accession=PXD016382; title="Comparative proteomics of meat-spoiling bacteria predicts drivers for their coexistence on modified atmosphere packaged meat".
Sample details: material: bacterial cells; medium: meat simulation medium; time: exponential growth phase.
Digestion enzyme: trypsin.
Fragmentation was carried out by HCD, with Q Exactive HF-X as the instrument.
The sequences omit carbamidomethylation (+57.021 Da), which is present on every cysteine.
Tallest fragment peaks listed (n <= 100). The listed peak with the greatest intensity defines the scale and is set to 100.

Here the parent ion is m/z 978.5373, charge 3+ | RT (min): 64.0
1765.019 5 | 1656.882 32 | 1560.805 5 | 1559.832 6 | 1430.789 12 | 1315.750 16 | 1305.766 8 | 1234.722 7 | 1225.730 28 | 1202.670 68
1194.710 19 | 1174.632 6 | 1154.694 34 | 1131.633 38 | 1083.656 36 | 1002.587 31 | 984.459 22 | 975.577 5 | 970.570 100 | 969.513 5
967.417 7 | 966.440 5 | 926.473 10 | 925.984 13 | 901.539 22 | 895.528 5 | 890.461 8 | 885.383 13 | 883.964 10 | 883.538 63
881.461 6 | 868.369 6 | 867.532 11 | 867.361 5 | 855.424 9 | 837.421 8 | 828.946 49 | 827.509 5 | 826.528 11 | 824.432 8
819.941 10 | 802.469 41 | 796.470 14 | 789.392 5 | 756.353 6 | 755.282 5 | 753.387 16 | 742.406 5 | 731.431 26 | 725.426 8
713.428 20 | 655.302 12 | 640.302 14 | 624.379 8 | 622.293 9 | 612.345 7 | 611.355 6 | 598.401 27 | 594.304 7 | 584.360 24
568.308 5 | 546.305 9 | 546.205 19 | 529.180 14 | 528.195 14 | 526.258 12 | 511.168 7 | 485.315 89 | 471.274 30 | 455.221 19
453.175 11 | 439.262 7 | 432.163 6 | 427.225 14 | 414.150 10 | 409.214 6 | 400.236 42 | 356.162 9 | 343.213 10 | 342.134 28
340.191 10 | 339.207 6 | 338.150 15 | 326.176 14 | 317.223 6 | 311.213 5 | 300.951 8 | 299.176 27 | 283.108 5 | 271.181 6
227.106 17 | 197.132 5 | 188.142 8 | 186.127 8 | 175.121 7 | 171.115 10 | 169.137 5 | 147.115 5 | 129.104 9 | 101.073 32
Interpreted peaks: 129.104 y1-H2O | 147.115 y1 | 283.108 b4-H2O | 317.223 y3 | 326.176 internal PVE | 339.207 internal IPAG | 340.191 internal PEL | 414.150 b5-H2O | 427.225 internal PVET | 432.163 b5 | 439.262 internal PELV | 485.315 y5 | 528.195 b6-H2O | 529.180 b6-NH3 | 546.205 b6 | 598.401 y6 | 624.379 internal PELVGK | 713.428 y7 | 755.282 b8-NH3 | 789.392 b16-H2O²⁺ | 868.369 b9-NH3 | 881.461 b18-H2O²⁺ | 883.538 y9 | 885.383 b9 | 890.461 b18²⁺ | 925.984 b19²⁺ | 966.440 b10-H2O | 970.570 y10 | 975.577 y20²⁺ | 984.459 b10 | 1083.656 y11 | 1154.694 y12 | 1194.710 y24²⁺ | 1225.730 y13 | 1765.019 y18
Best hit: EGGGMNPELVGKPVETLAAISGLDIPAGIK
Confidence: near certain, 99%
Bond coverage: 15 of 29
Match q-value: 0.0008
Source protein: Acetaldehyde dehydrogenase (BTBSAS_20015, A0A1D2LUF8)
Location: 291-320
Taxon: Brochothrix thermosphacta